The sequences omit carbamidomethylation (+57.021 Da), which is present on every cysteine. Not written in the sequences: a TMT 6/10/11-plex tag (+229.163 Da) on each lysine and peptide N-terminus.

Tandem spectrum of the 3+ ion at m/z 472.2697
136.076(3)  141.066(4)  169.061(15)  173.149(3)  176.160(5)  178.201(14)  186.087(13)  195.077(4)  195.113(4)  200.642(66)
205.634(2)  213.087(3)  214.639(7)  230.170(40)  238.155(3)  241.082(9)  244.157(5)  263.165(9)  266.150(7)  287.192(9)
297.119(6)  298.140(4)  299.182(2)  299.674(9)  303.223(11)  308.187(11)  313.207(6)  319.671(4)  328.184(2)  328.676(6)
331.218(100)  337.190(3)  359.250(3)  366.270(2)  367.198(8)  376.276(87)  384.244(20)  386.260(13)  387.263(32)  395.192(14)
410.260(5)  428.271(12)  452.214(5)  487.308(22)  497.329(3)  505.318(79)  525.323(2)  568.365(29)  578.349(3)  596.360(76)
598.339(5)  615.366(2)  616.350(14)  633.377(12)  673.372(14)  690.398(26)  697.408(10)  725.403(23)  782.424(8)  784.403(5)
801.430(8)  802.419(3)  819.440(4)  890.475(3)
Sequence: TPPAEGQEK
Confidence in the match: confident, 99%
Mods: only the fixed ones; Calculated monoisotopic mass: 1413.7869 Da; Explained intensity: 70%; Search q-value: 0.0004; Measured neutral mass: 1413.787 Da; Order taken from the database: none
Peaks accounted for: [(186.087, "int. GQ"), (195.113, "int. PP"), (230.170, "cleaved tag"), (244.157, "y2-H2O 2+"), (266.150, "int. PPA"), (298.140, "int. PAE"), (303.223, "a1"), (308.187, "y3-H2O 2+"), (331.218, "b1"), (337.190, "y4-NH3 2+"), (359.250, "y1-NH3"), (376.276, "y1"), (395.192, "int. PPAE"), (410.260, "b2-H2O"), (428.271, "b2"), (452.214, "int. PPAEG"), (487.308, "y2-H2O"), (497.329, "a3"), (505.318, "y2"), (525.323, "b3"), (568.365, "a4"), (578.349, "b4-H2O"), (596.360, "b4"), (615.366, "y3-H2O"), (616.350, "y3-NH3"), (633.377, "y3"), (673.372, "y4-NH3"), (690.398, "y4"), (697.408, "a5"), (725.403, "b5"), (782.424, "b6"), (801.430, "y5-H2O"), (802.419, "y5-NH3"), (819.440, "y5"), (890.475, "y6")]

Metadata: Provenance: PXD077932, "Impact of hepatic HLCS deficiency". Material from Mus musculus was analysed. Experimental condition: run type: fraction series; material: liver; genotype: Hlcs floxed; time: 24 h fasted; tmt mix: eGFP-injected control and iCre-injected Hlcs liver knockout; fraction: 20. Proteolytic enzyme: trypsin. MS instrument: Orbitrap Fusion Lumos | fragmentation: HCD.